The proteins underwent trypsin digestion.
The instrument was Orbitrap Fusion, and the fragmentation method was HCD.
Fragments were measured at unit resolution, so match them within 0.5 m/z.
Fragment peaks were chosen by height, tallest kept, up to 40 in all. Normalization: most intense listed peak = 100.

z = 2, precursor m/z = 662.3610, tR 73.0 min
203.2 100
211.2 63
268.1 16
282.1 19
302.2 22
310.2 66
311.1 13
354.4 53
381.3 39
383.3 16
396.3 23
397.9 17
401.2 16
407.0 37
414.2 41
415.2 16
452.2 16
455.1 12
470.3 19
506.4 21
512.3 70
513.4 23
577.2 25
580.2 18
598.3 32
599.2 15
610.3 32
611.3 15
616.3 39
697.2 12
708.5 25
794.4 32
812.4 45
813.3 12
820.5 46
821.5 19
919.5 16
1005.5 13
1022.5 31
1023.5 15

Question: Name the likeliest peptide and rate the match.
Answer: DSPTSQPVPIVAL
Confidence in the match: 99%
Close rivals: none found

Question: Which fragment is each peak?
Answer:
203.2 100 y2
211.2 63 ?
268.1 16 ?
282.1 19 b3-H2O
302.2 22 y3
310.2 66 ?
311.1 13 ?
354.4 53 ?
381.3 39 ?
383.3 16 b4-H2O
396.3 23 ?
397.9 17 ?
401.2 16 b4
407.0 37 ?
414.2 41 ?
415.2 16 ?
452.2 16 ?
455.1 12 ?
470.3 19 b5-H2O
506.4 21 ?
512.3 70 y5
513.4 23 y5+i
577.2 25 ?
580.2 18 ?
598.3 32 b6-H2O
599.2 15 ?
610.3 32 ?
611.3 15 ?
616.3 39 b6
697.2 12 ?
708.5 25 y7
794.4 32 b8-H2O
812.4 45 b8
813.3 12 b8+i
820.5 46 ?
821.5 19 ?
919.5 16 ?
1005.5 13 b10-NH3
1022.5 31 b10
1023.5 15 b10+i

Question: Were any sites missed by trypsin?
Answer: None.